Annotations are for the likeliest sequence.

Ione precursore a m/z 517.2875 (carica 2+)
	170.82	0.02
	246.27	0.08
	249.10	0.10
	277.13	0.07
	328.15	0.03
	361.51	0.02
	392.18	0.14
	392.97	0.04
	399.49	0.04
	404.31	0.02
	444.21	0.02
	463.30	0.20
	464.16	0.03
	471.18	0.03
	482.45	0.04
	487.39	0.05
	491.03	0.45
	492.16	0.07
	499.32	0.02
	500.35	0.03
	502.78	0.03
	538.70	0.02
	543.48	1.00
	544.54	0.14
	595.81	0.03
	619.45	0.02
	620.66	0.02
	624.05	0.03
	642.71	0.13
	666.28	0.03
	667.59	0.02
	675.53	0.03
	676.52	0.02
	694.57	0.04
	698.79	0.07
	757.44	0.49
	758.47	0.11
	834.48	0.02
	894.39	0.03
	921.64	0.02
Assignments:
246.27  y(2)
543.48  y(5)
642.71  y(6)
757.44  y(7)
277.13  b(2)
392.18  b(3)
491.03  b(4)
249.10  a(2)
463.30  a(4)
492.16  b(4) isotope
544.54  y(5) isotope
758.47  y(7) isotope
Interpretation: LYDVPISAR
Confidence: 98%
Alternatives: none
Calculated monoisotopic mass: 1032.5604 Da | Mass error: +0.1 ppm | Matched intensity: 78% | Cleavages seen: 4 of 8 | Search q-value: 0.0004 | Order not fixed by the main ion series: L1-Y2, P5-S7, A8-R9

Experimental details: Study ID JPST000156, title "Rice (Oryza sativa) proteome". Sample origin: Oryza sativa. Conditions of this sample: material: undifferentiated cultured cells; extract: tryptic digest. Protease for the digest: trypsin. Recorded on LTQ Orbitrap. Fragment masses are of low resolution, good to about 0.5 m/z.